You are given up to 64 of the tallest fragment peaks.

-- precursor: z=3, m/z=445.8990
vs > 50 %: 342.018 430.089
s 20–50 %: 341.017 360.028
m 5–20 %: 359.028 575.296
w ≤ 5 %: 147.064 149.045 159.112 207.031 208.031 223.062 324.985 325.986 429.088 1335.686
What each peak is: 575.296 = y9^2, 159.112 = a2, 1335.686 = parent
Interpretation: SVVKM[+15.9949]EEELQK (60%)
Observed mass: 1334.675 Da

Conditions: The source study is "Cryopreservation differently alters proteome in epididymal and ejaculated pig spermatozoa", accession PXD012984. Biological source: Sus scrofa domesticus. Sample details: material: spermatozoa. Peptides were generated by digestion with trypsin. Which instrument? TripleTOF 5600.